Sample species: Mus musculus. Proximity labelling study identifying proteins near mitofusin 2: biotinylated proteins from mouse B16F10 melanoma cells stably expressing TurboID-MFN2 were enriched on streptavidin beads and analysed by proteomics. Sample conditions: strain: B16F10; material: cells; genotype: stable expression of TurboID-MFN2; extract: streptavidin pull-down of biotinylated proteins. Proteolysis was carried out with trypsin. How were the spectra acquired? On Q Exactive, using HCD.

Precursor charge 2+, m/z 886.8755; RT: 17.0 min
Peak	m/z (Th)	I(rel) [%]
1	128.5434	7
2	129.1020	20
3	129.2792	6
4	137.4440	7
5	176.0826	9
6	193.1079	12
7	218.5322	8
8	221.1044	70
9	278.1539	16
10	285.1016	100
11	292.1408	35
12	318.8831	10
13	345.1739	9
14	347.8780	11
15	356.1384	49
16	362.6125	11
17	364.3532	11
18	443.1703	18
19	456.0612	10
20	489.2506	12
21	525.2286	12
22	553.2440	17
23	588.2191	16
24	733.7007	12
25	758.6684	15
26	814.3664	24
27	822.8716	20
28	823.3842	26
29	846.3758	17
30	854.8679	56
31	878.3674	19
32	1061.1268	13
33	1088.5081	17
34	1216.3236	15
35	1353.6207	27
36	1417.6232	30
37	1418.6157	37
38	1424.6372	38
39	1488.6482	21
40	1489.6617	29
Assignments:
y(2) 278.1539
y(4) 553.2440
y(11) 1417.6232
y(12) 1488.6482
b(2) 285.1016
b(3) 356.1384
b(4) 443.1703
y(1)-H2O 129.1020
y(4)-CH4SO 489.2506
b(2)-CH4SO 221.1044
b(3)-CH4SO 292.1408
b(5)-H2O 588.2191
prec-NH3 2+ 878.3674
y(11) M+1 1418.6157
y(12) M+1 1489.6617
Ranked matches:
1) M[+15.9949]HASYQETQQM[+15.9949]QMK, 85%
2) M[+15.9949]HASYQETQQMQM[+15.9949]K, 5%
Mods: oxidation on M1 and oxidation on M11 | Formula: C71H113N21O26S3 | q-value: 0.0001 | Source protein: Kinectin (Ktn1, Q61595) | Position in protein: 397-410 | Neutral mass: 1771.736 Da